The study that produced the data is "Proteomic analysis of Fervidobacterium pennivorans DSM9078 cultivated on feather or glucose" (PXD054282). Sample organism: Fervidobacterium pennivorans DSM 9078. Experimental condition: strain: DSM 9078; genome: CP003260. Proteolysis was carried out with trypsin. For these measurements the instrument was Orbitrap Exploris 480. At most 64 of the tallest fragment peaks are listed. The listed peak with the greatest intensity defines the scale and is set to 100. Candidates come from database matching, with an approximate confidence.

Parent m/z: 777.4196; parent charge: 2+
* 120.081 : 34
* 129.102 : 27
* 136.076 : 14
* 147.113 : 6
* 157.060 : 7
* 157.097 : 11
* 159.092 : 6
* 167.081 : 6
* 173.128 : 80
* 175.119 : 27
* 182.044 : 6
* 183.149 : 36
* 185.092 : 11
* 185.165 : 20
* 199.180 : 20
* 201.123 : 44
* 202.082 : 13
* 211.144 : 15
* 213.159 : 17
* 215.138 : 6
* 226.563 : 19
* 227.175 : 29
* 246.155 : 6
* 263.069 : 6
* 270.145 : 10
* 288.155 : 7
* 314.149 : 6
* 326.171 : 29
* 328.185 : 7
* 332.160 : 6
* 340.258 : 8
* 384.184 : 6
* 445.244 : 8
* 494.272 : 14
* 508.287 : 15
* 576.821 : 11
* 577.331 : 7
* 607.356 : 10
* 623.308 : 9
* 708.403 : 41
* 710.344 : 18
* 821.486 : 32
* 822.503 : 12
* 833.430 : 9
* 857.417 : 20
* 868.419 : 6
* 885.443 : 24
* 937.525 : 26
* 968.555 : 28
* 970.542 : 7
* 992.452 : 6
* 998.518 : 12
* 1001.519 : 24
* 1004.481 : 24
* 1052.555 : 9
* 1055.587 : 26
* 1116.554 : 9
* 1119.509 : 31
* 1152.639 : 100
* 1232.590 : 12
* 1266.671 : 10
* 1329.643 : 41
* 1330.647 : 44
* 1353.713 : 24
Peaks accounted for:
y1: 175.119
y2: 246.155
y4: 494.272
y5: 607.356
y6: 708.403
y7: 821.486
y8: 968.555
y9: 1055.587
y10: 1152.639
y10++: 576.821
y11: 1266.671
y12: 1353.713
b2: 201.123
b3: 288.155
b3-H2O: 270.145
b4-H2O: 384.184
a2: 173.128
int. PS-CO: 157.097
int. PS-H2O: 167.081
int. PS: 185.092
int. SN: 202.082
int. IT: 215.138
int. PSF-H2O: 314.149
int. PSF: 332.160
int. PSFI: 445.244
Imm-F: 120.081
Possible peptides: {"SISNPSFITIFTAR": 0.99}
Modified residues: none | Calculated mass: 1552.8249 Da | Mass error: -0.2 ppm | Share of listed intensity explained: 48% | Protein's organism: Fervidobacterium pennivorans | Neutral mass: 1552.825 Da
Probable co-eluting peptide: LILVDPAPIFGM[Oxidation]PR (2+), giving b2 227.175, b3 340.258, y7 833.430, y9 1001.519, y10 1116.554